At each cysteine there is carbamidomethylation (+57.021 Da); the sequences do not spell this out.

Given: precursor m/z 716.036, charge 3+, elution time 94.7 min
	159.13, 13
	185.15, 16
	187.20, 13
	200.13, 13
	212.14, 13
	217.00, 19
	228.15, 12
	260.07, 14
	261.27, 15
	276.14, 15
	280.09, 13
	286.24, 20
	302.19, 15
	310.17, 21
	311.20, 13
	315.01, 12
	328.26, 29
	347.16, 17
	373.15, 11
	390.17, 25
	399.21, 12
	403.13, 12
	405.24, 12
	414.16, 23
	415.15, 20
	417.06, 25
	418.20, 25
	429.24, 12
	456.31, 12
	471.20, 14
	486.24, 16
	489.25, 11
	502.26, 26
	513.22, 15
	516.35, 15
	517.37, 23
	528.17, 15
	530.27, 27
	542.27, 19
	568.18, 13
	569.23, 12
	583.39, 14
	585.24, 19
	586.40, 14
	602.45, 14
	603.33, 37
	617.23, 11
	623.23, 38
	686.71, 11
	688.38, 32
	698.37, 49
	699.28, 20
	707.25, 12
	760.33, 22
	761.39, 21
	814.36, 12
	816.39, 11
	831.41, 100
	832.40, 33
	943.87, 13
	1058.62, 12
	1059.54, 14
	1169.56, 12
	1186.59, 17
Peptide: MGIDISVLMGANIANEVAAEK
Estimated probability: 0.99
PTMs: none; Elemental formula: C91H156N24O31S2; Intensity explained: 38%; Backbone bonds with an ion: 11 of 20; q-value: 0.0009; Source protein: Glycerol-3-phosphate dehydrogenase 1-like protein (GPD1L, Q8N335); Taxon: Homo sapiens; Observed mass: 2145.086 Da; Residues the ladder does not order: M1-I3, D4-I5, V7-M9, G10-A11, N12-I13, N15-E16, E20-K21
Peaks accounted for:
	159.13, 13 (n/a)
	185.15, 16 (n/a)
	187.20, 13 (n/a)
	200.13, 13 (n/a)
	212.14, 13 (n/a)
	217.00, 19 (n/a)
	228.15, 12 (n/a)
	260.07, 14 (n/a)
	261.27, 15 (n/a)
	276.14, 15 (y2)
	280.09, 13 (n/a)
	286.24, 20 (n/a)
	302.19, 15 (b3)
	310.17, 21 (n/a)
	311.20, 13 (n/a)
	315.01, 12 (n/a)
	328.26, 29 (n/a)
	347.16, 17 (y3)
	373.15, 11 (n/a)
	390.17, 25 (n/a)
	399.21, 12 (n/a)
	403.13, 12 (n/a)
	405.24, 12 (n/a)
	414.16, 23 (n/a)
	415.15, 20 (n/a)
	417.06, 25 (n/a)
	418.20, 25 (y4)
	429.24, 12 (n/a)
	456.31, 12 (n/a)
	471.20, 14 (n/a)
	486.24, 16 (n/a)
	489.25, 11 (n/a)
	502.26, 26 (a5)
	513.22, 15 (n/a)
	516.35, 15 (n/a)
	517.37, 23 (y5)
	528.17, 15 (n/a)
	530.27, 27 (b5)
	542.27, 19 (n/a)
	568.18, 13 (n/a)
	569.23, 12 (n/a)
	583.39, 14 (n/a)
	585.24, 19 (n/a)
	586.40, 14 (n/a)
	602.45, 14 (n/a)
	603.33, 37 (n/a)
	617.23, 11 (b6)
	623.23, 38 (n/a)
	686.71, 11 (n/a)
	688.38, 32 (a7)
	698.37, 49 (b7-H2O)
	699.28, 20 (b7-H2O 13C)
	707.25, 12 (n/a)
	760.33, 22 (y7)
	761.39, 21 (n/a)
	814.36, 12 (y8-NH3)
	816.39, 11 (n/a)
	831.41, 100 (y8)
	832.40, 33 (y8 13C)
	943.87, 13 (n/a)
	1058.62, 12 (y10)
	1059.54, 14 (n/a)
	1169.56, 12 (y12-NH3)
	1186.59, 17 (y12)

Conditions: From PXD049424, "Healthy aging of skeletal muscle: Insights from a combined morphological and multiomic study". Sampled organism(s): Homo sapiens. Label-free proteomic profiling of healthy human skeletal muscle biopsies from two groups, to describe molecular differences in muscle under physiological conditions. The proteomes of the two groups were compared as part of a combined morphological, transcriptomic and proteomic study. Recorded for this sample: material: skeletal muscle biopsy; clinical group: healthy (no neuromuscular disorder); extract: whole tissue protein lysate, tryptic digest. Proteins were proteolysed with trypsin. Spectra from Orbitrap Fusion Lumos, fragmentation method HCD. Fragment m/z values are accurate only to about 0.5.